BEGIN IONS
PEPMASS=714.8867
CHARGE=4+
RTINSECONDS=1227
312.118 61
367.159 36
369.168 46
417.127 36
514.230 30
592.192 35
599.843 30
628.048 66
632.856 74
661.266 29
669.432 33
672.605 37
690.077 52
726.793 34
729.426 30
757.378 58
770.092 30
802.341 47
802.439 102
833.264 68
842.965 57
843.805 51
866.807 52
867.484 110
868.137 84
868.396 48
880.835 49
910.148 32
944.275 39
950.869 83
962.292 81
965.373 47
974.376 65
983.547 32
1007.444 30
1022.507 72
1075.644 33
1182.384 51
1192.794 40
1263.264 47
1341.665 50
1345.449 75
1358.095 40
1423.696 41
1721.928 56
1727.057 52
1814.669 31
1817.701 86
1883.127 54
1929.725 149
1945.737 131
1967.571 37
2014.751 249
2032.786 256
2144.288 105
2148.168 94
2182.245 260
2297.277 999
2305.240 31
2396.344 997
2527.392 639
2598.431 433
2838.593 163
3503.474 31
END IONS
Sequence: EEAMVDNWRPAQPLKNRKIKASFK
Match confidence: probable, 90%
Modified residues: none
Chemical formula: C127H206N38O35S
Monoisotopic mass: 2855.5229 Da
Intensity explained: 52%
Bonds covered: 8 of 23
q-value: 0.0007
Protein: Carbonic anhydrase 2 (Ca2, P00920)
Position in protein: 237-260
Protein's organism: Mus musculus
Neutral mass: 2855.518 Da
Identified fragments: 2297.277 = y19, 2396.344 = y20, 2527.392 = y21, 2598.431 = y22, 2182.245 = y18, 802.439 = b20(3+), 628.048 = y16(3+), 312.118 = b3-H2O, 690.077 = y17(3+), 866.807 = y22(3+)

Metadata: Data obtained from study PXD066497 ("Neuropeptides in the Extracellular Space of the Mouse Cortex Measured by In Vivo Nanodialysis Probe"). Material from Mus musculus was analysed. No protease digestion was performed before the peptides were measured. The spectra were recorded on timsTOF Pro.